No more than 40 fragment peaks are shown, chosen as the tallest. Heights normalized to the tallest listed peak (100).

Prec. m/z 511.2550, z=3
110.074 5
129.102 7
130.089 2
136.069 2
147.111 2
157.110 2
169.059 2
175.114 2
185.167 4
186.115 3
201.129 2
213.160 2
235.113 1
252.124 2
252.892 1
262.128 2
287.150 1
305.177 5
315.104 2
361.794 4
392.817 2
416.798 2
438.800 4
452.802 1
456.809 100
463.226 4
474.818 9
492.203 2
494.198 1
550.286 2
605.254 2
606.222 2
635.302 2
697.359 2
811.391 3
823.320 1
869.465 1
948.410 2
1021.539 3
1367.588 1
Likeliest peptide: IVEGGQHNFSASTGK (90%)
Elemental formula: C65H102N20O23
Calculated monoisotopic mass: 1530.7427 Da
Precursor mass error: +0.3 ppm
Explained intensity: 14%
Bond coverage: 6 of 14
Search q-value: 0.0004
Protein: Trehalose import ATP-binding protein SugC (Cgl2463, Q8NMV1)
Position in protein: 359-373
Protein's organism: Corynebacterium glutamicum
Precursor neutral mass: 1530.743 Da
Residues whose order the peaks leave open: I1-V2, E3-H7, S10-S12, T13-G14
Interpreted peaks:
110.074 5 ?
129.102 7 y1-H2O+
130.089 2 ?
136.069 2 ?
147.111 2 y1+
157.110 2 ?
169.059 2 ?
175.114 2 ?
185.167 4 a2+
186.115 3 ?
201.129 2 ?
213.160 2 b2+
235.113 1 ?
252.124 2 ?
252.892 1 ?
262.128 2 ?
287.150 1 ?
305.177 5 y3+
315.104 2 ?
361.794 4 ?
392.817 2 ?
416.798 2 ?
438.800 4 ?
452.802 1 ?
456.809 100 ?
463.226 4 ?
474.818 9 ?
492.203 2 ?
494.198 1 ?
550.286 2 y6+
605.254 2 ?
606.222 2 ?
635.302 2 ?
697.359 2 y7+
811.391 3 y8+
823.320 1 ?
869.465 1 ?
948.410 2 ?
1021.539 3 ?
1367.588 1 ?

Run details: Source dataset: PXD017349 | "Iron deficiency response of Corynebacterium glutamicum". The sample comes from Corynebacterium glutamicum ATCC 13032. Conditions of this sample: strain: ATCC 13032; genotype: wild type; material: cells; medium: glucose minimal medium; time: late exponential phase; treatment: regular iron; dose: 36 µM iron. Cleavage enzyme: trypsin. The instrument used was TripleTOF 6600.